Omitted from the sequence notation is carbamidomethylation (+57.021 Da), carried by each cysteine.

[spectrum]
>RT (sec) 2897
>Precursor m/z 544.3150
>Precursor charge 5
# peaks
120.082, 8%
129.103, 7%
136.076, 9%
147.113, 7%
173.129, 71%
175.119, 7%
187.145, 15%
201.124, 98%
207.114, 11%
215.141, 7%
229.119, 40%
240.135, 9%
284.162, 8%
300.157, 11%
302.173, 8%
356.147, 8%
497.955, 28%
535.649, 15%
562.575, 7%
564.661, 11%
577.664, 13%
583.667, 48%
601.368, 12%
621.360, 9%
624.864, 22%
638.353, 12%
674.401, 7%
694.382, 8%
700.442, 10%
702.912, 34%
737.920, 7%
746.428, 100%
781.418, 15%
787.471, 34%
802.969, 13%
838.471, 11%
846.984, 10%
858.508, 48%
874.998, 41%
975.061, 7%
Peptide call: SLTLGPSLSLGSISGVSVKSEMKKRR (confidence 0.90)
Chemical formula: C116H209N35O37S | Intensity explained: 68% | Cleavages seen: 12 of 25 | From protein: Protein cordon-bleu (COBL, O75128) | Protein's organism: Homo sapiens | Observed mass: 2716.539 Da | Order not shown by the fragments: S1-L2, L4-L8, S17-R25
Fragment matches: a2 173.129, y1 175.119, int. LT-CO 187.145, b2 201.124, int. LT 215.141, b3-H2O 284.162, b3 302.173, y13(3+) 497.955, y14(3+) 535.649, y15(3+) 564.661, y16(3+) 583.667, y17(3+) 621.360, y10(2+) 624.864, b7-H2O 638.353, y11(2+) 674.401, y12(2+) 702.912, y13-NH3(2+) 737.920, y13(2+) 746.428, y14(2+) 802.969, b9-H2O 838.471, y16(2+) 874.998, y18(2+) 975.061

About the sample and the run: The sample analysed here came from Homo sapiens. Digestion enzyme: trypsin. Fragment ions were generated by HCD.